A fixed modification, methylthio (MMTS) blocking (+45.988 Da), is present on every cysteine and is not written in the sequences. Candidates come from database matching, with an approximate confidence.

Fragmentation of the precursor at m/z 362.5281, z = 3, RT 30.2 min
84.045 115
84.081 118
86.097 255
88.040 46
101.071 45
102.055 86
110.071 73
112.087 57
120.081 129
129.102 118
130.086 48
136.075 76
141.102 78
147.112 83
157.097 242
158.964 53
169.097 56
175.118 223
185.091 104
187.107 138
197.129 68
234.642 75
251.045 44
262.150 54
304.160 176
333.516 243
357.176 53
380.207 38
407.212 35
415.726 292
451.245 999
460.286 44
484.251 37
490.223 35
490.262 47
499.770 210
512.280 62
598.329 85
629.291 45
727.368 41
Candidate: SPAAIRGEER
Probability: 0.99
Other candidates: none in contention
Modified residues: none | Calculated mass: 1084.5625 Da | Explained intensity: 67% | Bonds covered: 7 of 9 | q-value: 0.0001 | Measured neutral mass: 1084.562 Da | Order not shown by the fragments: I5-R6, G7-E8
Assigned peaks:
* 175.118 = y_1
* 304.160 = y_2
* 490.223 = y_4
* 380.207 = y_6++
* 415.726 = y_7++
* 451.245 = y_8++
* 499.770 = y_9++
* 333.516 = y_9+++
* 185.091 = b_2
* 407.212 = y_7-NH3++
* 157.097 = a_2
* 141.102 = int. PA-CO
* 169.097 = int. PA
* 84.045 = imm(E-H2O)
* 86.097 = imm(L/I)
* 102.055 = imm(E)
* 112.087 = imm(R-NH3)

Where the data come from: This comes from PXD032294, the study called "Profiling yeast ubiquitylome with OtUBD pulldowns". The material is from Saccharomyces cerevisiae. Recorded for this sample: material: whole cell lysate, affinity pulldown eluate; medium: YPD; time: mid-exponential phase. For digestion, trypsin was used. Acquisition instrument: Q Exactive.